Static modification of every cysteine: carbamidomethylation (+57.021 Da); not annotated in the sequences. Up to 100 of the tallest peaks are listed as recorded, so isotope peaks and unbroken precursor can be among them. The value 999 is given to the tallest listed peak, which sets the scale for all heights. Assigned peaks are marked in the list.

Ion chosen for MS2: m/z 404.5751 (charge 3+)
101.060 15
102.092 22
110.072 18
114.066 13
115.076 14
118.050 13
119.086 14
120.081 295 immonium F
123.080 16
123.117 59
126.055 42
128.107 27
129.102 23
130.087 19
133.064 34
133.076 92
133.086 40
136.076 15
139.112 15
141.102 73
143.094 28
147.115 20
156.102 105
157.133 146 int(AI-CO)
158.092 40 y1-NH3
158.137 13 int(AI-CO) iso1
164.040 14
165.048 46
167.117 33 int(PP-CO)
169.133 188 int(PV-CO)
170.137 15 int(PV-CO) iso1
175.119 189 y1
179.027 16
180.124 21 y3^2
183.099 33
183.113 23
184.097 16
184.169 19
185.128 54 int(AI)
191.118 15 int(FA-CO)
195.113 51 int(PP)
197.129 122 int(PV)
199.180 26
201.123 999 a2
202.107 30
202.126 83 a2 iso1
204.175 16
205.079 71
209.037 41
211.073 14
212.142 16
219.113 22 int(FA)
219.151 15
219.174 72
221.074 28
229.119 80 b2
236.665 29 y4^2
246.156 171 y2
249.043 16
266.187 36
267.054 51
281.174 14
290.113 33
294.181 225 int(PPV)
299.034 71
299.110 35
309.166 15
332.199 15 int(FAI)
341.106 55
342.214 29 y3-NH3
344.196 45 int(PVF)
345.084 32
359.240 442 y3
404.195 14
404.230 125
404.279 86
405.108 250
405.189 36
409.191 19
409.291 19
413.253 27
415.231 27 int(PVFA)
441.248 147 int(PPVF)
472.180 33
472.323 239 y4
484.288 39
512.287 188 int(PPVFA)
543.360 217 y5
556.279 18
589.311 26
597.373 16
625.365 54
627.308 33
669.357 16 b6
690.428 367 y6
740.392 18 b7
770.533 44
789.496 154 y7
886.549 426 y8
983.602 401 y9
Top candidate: DIPPVFAIIAR (0.50); or DLPPVFAIIAR (0.50)
Observed mass: 1210.703 Da

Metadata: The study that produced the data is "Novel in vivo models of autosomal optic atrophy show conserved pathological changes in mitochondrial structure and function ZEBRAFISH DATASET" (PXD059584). Biological source: Danio rerio. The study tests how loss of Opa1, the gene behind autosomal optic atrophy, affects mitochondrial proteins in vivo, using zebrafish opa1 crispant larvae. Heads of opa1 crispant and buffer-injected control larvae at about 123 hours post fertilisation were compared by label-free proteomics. Enzymatic digestion was performed using trypsin. The data come from Q Exactive. Peaks come from MaxQuant's processed lists, in which most multiply charged fragments are given as 1+.